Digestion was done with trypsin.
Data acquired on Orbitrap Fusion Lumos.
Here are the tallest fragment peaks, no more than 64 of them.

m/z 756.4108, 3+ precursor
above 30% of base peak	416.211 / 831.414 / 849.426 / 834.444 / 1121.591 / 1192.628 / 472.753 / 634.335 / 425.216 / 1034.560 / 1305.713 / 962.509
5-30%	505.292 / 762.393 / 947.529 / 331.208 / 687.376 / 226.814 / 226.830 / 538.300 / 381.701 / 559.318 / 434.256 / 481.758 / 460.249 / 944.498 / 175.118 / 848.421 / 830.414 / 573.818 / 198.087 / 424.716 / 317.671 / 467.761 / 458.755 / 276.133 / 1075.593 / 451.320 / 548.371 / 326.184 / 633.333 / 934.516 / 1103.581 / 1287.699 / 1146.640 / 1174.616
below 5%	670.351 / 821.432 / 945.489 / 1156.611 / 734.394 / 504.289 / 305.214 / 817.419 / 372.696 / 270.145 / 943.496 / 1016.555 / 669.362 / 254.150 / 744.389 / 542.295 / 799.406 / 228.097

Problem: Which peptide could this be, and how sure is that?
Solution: {"(tmtpro)-EAEQSILASSLFQVEGVR": "high, 99%"}

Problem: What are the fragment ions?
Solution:
| m/z | ion |
|---|---|
| 175.12 | y1 |
| 276.13 | int(FQ) |
| 305.21 | intact tag |
| 331.21 | y3 |
| 434.26 | b1 |
| 460.25 | y4 |
| 505.29 | b2 |
| 542.30 | y5-NH3 |
| 559.32 | y5 |
| 634.34 | b3 |
| 669.36 | y6-H2O |
| 670.35 | y6-NH3 |
| 687.38 | y6 |
| 734.39 | a4 |
| 744.39 | b4-H2O |
| 762.39 | b4 |
| 817.42 | y7-NH3 |
| 821.43 | a5 |
| 831.41 | b5-H2O |
| 834.44 | y7 |
| 849.43 | b5 |
| 934.52 | a6 |
| 944.50 | b6-H2O |
| 945.49 | b6-NH3 |
| 947.53 | y8 |
| 962.51 | b6 |
| 1016.56 | y9-H2O |
| 1034.56 | y9 |
| 1075.59 | b7 |
| 1103.58 | y10-H2O |
| 1121.59 | y10 |
| 1146.64 | b8 |
| 1174.62 | y11-H2O |
| 1192.63 | y11 |
| 1287.70 | y12-H2O |
| 1305.71 | y12 |

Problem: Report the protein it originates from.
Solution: Putative nitrogen-fixing protein NifU (NifU, Q6MRA2), residues 40 to 57.

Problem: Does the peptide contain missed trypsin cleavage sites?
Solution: None were missed.

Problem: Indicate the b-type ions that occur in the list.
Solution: b1, b2, b3, b4, b5, b6, b7 and b8.

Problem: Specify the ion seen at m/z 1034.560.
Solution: The peak at m/z 1034.560 is the ion y9, which here means the last 9 residues (SLFQVEGVR), charge 1+.